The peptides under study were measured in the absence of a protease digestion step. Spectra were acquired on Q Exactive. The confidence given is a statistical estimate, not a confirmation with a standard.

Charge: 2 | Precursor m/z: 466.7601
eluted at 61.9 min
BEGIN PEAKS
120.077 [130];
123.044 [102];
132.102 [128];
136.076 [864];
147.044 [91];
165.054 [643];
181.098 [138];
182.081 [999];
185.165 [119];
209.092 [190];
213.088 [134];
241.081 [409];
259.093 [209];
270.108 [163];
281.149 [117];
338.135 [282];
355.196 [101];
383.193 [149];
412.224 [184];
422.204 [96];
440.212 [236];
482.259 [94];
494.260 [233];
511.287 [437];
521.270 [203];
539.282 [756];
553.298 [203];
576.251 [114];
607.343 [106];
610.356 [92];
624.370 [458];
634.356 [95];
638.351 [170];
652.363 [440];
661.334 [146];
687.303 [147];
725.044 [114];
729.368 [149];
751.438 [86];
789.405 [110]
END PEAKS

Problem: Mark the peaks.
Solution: 182.081 (y1 +Y), 281.149 (y2 +V), 213.088 (b2 +DP), 270.108 (b3 +G), 482.259 (b5 +VL), 539.282 (b6 +G), 652.363 (b7 +I), 751.438 (b8 +V), 521.270 (b6-H2O), 634.356 (b7-H2O), 511.287 (a6), 624.370 (a7), 136.076 (immonium Y)

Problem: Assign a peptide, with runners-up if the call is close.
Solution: DPGVLGIVY (near certain)

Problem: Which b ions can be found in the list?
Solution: b2, b3, b5, b6, b7 and b8.

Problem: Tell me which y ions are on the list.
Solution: y1 and y2.